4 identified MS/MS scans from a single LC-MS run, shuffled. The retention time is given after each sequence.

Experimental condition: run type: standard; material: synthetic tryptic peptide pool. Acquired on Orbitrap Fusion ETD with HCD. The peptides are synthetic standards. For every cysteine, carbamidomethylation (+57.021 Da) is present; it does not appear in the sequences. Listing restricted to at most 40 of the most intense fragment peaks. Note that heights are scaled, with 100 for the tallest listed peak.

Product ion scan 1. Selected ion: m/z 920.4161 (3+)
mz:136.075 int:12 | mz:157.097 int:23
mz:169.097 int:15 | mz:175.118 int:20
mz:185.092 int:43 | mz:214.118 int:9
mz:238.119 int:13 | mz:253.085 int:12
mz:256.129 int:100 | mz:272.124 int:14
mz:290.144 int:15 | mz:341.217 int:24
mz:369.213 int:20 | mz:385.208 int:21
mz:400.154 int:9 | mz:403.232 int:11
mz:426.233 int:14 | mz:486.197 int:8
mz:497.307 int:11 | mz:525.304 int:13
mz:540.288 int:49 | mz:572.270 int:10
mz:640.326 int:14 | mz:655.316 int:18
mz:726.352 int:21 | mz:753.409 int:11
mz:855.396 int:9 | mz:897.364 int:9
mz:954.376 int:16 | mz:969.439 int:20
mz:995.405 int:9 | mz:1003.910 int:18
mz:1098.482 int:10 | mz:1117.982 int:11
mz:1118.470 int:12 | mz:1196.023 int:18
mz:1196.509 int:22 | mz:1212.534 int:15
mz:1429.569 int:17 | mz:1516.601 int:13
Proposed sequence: SPALGVDIVNYNSGCNENEADHLDR, probability 99%
Ions assigned:
mz:136.075 int:12 <immonium Y> | mz:157.097 int:23 <a2>
mz:169.097 int:15 <internal-PA> | mz:175.118 int:20 <y1>
mz:185.092 int:43 <b2> | mz:214.118 int:9 <internal-VN>
mz:238.119 int:13 <b3-H2O> | mz:253.085 int:12 <unknown>
mz:256.129 int:100 <b3> | mz:272.124 int:14 <internal-GVD>
mz:290.144 int:15 <y2> | mz:341.217 int:24 <a4>
mz:369.213 int:20 <b4> | mz:385.208 int:21 <internal-LGVD>
mz:400.154 int:9 <unknown> | mz:403.232 int:11 <y3>
mz:426.233 int:14 <b5> | mz:486.197 int:8 <unknown>
mz:497.307 int:11 <a6> | mz:525.304 int:13 <b6>
mz:540.288 int:49 <y4> | mz:572.270 int:10 <unknown>
mz:640.326 int:14 <b7> | mz:655.316 int:18 <y5>
mz:726.352 int:21 <y6> | mz:753.409 int:11 <b8>
mz:855.396 int:9 <y7> | mz:897.364 int:9 <y15++>
mz:954.376 int:16 <y16++> | mz:969.439 int:20 <y8>
mz:995.405 int:9 <y17-NH3++> | mz:1003.910 int:18 <y17++>
mz:1098.482 int:10 <y9> | mz:1117.982 int:11 <y19++>
mz:1118.470 int:12 <y19++ M+1> | mz:1196.023 int:18 <y21++>
mz:1196.509 int:22 <y21++ M+1> | mz:1212.534 int:15 <y10>
mz:1429.569 int:17 <y12> | mz:1516.601 int:13 <y13>
Recorded at 35.7 min

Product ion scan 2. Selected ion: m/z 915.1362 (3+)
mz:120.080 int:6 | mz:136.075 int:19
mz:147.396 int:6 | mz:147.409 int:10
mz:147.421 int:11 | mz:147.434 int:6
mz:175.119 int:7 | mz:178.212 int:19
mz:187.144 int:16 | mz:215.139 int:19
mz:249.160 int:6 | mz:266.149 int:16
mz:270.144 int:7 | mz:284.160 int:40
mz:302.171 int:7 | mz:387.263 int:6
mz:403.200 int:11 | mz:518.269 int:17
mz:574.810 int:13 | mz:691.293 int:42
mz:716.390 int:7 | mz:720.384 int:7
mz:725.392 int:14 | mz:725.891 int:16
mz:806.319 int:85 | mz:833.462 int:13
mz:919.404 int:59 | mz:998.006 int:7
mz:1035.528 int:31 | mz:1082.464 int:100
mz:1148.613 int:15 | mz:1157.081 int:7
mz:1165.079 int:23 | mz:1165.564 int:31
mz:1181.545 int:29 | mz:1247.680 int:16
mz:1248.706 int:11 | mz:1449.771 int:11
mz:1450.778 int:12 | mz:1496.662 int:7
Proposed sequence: ITSLPAMHLGLLSDLVYLDCQNNR, probability 99%
Ions assigned:
mz:120.080 int:6 <unknown> | mz:136.075 int:19 <immonium Y>
mz:147.396 int:6 <unknown> | mz:147.409 int:10 <unknown>
mz:147.421 int:11 <unknown> | mz:147.434 int:6 <unknown>
mz:175.119 int:7 <y1> | mz:178.212 int:19 <unknown>
mz:187.144 int:16 <a2> | mz:215.139 int:19 <b2>
mz:249.160 int:6 <unknown> | mz:266.149 int:16 <unknown>
mz:270.144 int:7 <unknown> | mz:284.160 int:40 <b3-H2O>
mz:302.171 int:7 <b3> | mz:387.263 int:6 <unknown>
mz:403.200 int:11 <y3> | mz:518.269 int:17 <unknown>
mz:574.810 int:13 <unknown> | mz:691.293 int:42 <y5>
mz:716.390 int:7 <b14-H2O++> | mz:720.384 int:7 <unknown>
mz:725.392 int:14 <b14++> | mz:725.891 int:16 <b14++ M+1>
mz:806.319 int:85 <y6> | mz:833.462 int:13 <unknown>
mz:919.404 int:59 <y7> | mz:998.006 int:7 <unknown>
mz:1035.528 int:31 <unknown> | mz:1082.464 int:100 <y8>
mz:1148.613 int:15 <unknown> | mz:1157.081 int:7 <unknown>
mz:1165.079 int:23 <y20++> | mz:1165.564 int:31 <y20++ M+1>
mz:1181.545 int:29 <y9> | mz:1247.680 int:16 <unknown>
mz:1248.706 int:11 <unknown> | mz:1449.771 int:11 <b14>
mz:1450.778 int:12 <b14 M+1> | mz:1496.662 int:7 <y12>
Recorded at 56.3 min

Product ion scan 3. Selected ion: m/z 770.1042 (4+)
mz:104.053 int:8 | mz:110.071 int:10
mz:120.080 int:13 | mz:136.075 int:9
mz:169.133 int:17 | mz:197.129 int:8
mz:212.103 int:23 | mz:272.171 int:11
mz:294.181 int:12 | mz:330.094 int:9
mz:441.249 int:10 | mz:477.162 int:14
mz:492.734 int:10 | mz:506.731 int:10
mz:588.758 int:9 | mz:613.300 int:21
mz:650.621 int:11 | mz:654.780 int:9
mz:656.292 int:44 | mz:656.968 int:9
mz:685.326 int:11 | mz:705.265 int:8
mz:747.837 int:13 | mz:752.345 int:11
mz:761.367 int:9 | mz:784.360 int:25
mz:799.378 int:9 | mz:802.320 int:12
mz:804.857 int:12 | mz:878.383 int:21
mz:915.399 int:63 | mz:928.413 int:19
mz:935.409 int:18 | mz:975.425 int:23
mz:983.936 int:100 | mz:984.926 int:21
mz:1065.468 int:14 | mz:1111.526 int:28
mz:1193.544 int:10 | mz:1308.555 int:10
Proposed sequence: LPHSEGYMPVPNFNSVDQHENSYYPR, probability 99%
Ions assigned:
mz:104.053 int:8 <immonium M> | mz:110.071 int:10 <immonium H>
mz:120.080 int:13 <immonium F> | mz:136.075 int:9 <immonium Y>
mz:169.133 int:17 <internal-PV-CO> | mz:197.129 int:8 <internal-PV>
mz:212.103 int:23 <internal-PN> | mz:272.171 int:11 <y2>
mz:294.181 int:12 <internal-PVP> | mz:330.094 int:9 <unknown>
mz:441.249 int:10 <unknown> | mz:477.162 int:14 <unknown>
mz:492.734 int:10 <unknown> | mz:506.731 int:10 <b9++>
mz:588.758 int:9 <y9-NH3++> | mz:613.300 int:21 <unknown>
mz:650.621 int:11 <unknown> | mz:654.780 int:9 <y10++>
mz:656.292 int:44 <y16+++> | mz:656.968 int:9 <unknown>
mz:685.326 int:11 <y5> | mz:705.265 int:8 <unknown>
mz:747.837 int:13 <y12++> | mz:752.345 int:11 <unknown>
mz:761.367 int:9 <unknown> | mz:784.360 int:25 <b7>
mz:799.378 int:9 <y6> | mz:802.320 int:12 <unknown>
mz:804.857 int:12 <y13++> | mz:878.383 int:21 <y14++>
mz:915.399 int:63 <b8> | mz:928.413 int:19 <y7>
mz:935.409 int:18 <y15++> | mz:975.425 int:23 <y16-NH3++>
mz:983.936 int:100 <y16++> | mz:984.926 int:21 <unknown>
mz:1065.468 int:14 <y8> | mz:1111.526 int:28 <b10>
mz:1193.544 int:10 <y9> | mz:1308.555 int:10 <y10>
Recorded at 36.4 min

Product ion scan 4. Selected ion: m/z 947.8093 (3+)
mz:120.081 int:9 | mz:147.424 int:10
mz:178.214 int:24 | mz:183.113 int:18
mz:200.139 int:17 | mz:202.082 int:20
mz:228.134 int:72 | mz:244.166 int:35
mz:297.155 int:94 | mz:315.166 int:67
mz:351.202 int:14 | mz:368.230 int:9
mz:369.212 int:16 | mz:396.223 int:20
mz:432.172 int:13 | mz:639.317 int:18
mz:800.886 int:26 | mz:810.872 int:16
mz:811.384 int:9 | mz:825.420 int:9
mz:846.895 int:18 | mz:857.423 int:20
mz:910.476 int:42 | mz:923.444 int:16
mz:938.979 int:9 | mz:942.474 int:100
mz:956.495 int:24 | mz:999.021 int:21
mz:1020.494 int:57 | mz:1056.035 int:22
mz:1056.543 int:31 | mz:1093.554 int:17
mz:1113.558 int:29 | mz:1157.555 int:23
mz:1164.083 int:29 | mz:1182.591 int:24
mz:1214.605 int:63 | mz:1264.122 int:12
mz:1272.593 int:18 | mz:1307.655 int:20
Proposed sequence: INSVTTDNIGLLSQLDHPHFFM(+15.99)TPK, probability 99%
Ions assigned:
mz:120.081 int:9 <immonium F> | mz:147.424 int:10 <unknown>
mz:178.214 int:24 <unknown> | mz:183.113 int:18 <unknown>
mz:200.139 int:17 <a2> | mz:202.082 int:20 <internal-NS>
mz:228.134 int:72 <b2> | mz:244.166 int:35 <y2>
mz:297.155 int:94 <b3-H2O> | mz:315.166 int:67 <b3>
mz:351.202 int:14 <unknown> | mz:368.230 int:9 <unknown>
mz:369.212 int:16 <unknown> | mz:396.223 int:20 <b4-H2O>
mz:432.172 int:13 <internal-TTDN> | mz:639.317 int:18 <y5>
mz:800.886 int:26 <y13++> | mz:810.872 int:16 <unknown>
mz:811.384 int:9 <unknown> | mz:825.420 int:9 <y14-CH4SO++>
mz:846.895 int:18 <unknown> | mz:857.423 int:20 <y14++>
mz:910.476 int:42 <y16-CH4SO++> | mz:923.444 int:16 <y7>
mz:938.979 int:9 <unknown> | mz:942.474 int:100 <y16++>
mz:956.495 int:24 <y8-CH4SO> | mz:999.021 int:21 <y17++>
mz:1020.494 int:57 <y8> | mz:1056.035 int:22 <y18++>
mz:1056.543 int:31 <y18++ M+1> | mz:1093.554 int:17 <b20-NH3++>
mz:1113.558 int:29 <y19++> | mz:1157.555 int:23 <y9>
mz:1164.083 int:29 <y20++> | mz:1182.591 int:24 <y21-CH4SO++>
mz:1214.605 int:63 <y21++> | mz:1264.122 int:12 <y22++>
mz:1272.593 int:18 <y10> | mz:1307.655 int:20 <y23++>
Recorded at 45.7 min